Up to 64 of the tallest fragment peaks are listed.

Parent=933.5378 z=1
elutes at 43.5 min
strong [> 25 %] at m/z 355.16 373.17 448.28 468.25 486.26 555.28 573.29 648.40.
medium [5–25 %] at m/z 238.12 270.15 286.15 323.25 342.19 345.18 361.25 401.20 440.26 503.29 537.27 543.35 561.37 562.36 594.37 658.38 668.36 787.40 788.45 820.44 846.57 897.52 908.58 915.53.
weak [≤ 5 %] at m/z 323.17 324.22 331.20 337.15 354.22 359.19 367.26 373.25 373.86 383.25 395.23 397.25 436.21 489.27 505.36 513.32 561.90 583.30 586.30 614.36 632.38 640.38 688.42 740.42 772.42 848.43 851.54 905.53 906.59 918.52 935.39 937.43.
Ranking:
* RESISLTK	fair, 80%
* GLDSLSKLT	speculative, 20%
More than one sequence is compatible with the scan.
Observed mass: 932.531 Da
Annotation for the first candidate:
286.15  b2+
345.18  a3+
361.25  y3+
373.17  b3+
448.28  y4+
468.25  b4-H2O+
486.26  b4+
543.35  y5-H2O+
555.28  b5-H2O+
561.37  y5+
573.29  b5+
648.40  y6+
668.36  b6-H2O+
787.40  b7+
915.53  precursor-H2O+

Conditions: Biological source: Homo sapiens. Islets lysed by bead beating in IGEPAL buffer; HLA-I complexes immunoprecipitated with W6/32 beads, peptides acid-eluted, 5 kDa filtered, C18 cleaned; nanoElute Aurora C18 60 min gradient on timsTOF SCP, DDA-PASEF. Sample conditions: material: pancreatic islets; clinical group: non-diabetic donor; treatment: none (untreated); extract: HLA class I-bound peptides (W6/32 immunoprecipitation). Digestion: none; peptides measured without protease treatment. The measurements were made on timsTOF SCP.